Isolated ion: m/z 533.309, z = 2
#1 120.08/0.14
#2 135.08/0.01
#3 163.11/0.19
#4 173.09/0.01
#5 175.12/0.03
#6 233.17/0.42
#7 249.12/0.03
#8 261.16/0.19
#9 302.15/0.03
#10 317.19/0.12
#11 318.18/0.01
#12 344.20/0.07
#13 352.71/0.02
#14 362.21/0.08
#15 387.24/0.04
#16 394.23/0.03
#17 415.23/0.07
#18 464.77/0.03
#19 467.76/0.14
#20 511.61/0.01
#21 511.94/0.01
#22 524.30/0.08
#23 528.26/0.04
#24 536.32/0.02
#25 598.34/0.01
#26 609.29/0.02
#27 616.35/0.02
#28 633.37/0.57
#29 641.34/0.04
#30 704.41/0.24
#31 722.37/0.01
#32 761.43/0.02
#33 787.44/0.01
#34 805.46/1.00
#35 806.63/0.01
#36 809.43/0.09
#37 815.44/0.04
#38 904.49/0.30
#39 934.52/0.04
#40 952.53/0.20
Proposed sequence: IFTAPTFLR
Confidence: 0.99
Runners-up: nothing close
Formula: C52H80N12O12
Calculated monoisotopic mass: 1064.6019 Da
Bond coverage: 6 of 8
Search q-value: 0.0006
Residues whose order the peaks leave open: T6-L8
Explained peaks:
y7: 805.46
y5: 633.37
a2: 233.17
y6: 704.41
y8: 952.53
b2: 261.16
y8-H2O++: 467.76
F immonium: 120.08
y5++: 317.19
precursor-H2O++: 524.30
b3: 362.21
b3-H2O: 344.20
b4-H2O: 415.23
y8-H2O: 934.52
y7-H2O++: 394.23
y1: 175.12
internal FT: 249.12
y5-NH3: 616.35
y4: 536.32
y6++: 352.71
internal TA: 173.09
y7-H2O: 787.44

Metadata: The sample derives from Ferrimicrobium acidiphilum DSM 19497. Experimental condition: strain: DSM 19497; material: cells. Enzyme used for proteolysis: trypsin. Instrument used: Orbitrap Fusion. Fragmentation used: HCD.